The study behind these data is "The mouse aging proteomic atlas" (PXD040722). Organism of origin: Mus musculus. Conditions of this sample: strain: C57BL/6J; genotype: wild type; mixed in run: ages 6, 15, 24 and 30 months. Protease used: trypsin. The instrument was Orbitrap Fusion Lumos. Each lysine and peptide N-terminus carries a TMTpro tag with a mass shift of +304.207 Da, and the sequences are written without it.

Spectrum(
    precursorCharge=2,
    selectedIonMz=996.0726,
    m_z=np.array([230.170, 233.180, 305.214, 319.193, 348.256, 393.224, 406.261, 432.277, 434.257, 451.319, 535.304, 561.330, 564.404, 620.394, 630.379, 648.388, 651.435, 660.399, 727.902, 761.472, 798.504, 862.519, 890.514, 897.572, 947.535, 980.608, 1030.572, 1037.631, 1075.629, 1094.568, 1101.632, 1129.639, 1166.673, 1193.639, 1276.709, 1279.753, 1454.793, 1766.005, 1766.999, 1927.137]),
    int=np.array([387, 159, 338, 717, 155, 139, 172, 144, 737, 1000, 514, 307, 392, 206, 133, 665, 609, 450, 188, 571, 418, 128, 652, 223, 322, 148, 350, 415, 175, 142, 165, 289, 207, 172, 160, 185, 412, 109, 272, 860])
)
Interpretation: ETLLEGM[Oxidation]VFSLK 99%
Mods: oxidation on M7
Calculated mass: 1990.1306 Da
Explained intensity: 68%
Bonds covered: 11 of 11
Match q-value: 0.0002
Neutral mass: 1990.131 Da
Residues the ladder does not order: none
Fragment annotation: {"451.319": "y1", "434.257": "b1", "648.388": "b3", "890.514": "b5", "651.435": "y3", "761.472": "b4", "535.304": "b2", "798.504": "y4", "1037.631": "y7-64", "564.404": "y2", "1030.572": "b7-64", "305.214": "intact tag", "947.535": "b6", "1129.639": "b8-64", "897.572": "y5", "1166.673": "y8-64", "620.394": "a3", "1279.753": "y9-64", "406.261": "a1", "1193.639": "b8", "1101.632": "y7", "1276.709": "b9-64", "980.608": "y6-64", "1094.568": "b7", "630.379": "b3-18", "862.519": "a5"}